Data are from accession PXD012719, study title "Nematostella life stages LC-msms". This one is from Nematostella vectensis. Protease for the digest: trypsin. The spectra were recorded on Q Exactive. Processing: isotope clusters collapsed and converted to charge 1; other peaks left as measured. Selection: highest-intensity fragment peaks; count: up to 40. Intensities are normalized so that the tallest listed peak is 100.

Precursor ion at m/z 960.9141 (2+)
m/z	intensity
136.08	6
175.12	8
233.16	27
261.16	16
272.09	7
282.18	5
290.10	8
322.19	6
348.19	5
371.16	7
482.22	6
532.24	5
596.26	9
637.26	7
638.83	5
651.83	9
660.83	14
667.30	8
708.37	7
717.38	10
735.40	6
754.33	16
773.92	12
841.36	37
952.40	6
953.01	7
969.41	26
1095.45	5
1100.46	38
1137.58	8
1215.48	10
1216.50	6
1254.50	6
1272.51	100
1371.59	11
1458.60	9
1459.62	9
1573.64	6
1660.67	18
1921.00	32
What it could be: {"LFSDSVGDMQSSANC[+57.0215]FR": "very strong"}
Formula: C79H121N23O29S2
Theoretical neutral mass: 1919.8142 Da
Error: -0.3 ppm
Intensity explained: 71%
Bonds covered: 15 of 16
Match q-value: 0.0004
Identified fragments: y(1) (175.12); a(2) (233.16); b(2) (261.16); SDS-H2O internal (272.09); SDS internal (290.10); y(2) (322.19); b(3) (348.19); y(3) (482.22); b(5)-H2O (532.24); y(4) (596.26); y(5) (667.30); y(6) (754.33); y(7) (841.36); b(9) (952.40); y(8) (969.41); y(9) (1100.46); y(10) (1215.48); y(11)-H2O (1254.50); y(11) (1272.51); y(12) (1371.59); y(13) (1458.60); y(14) (1573.64); y(15) (1660.67)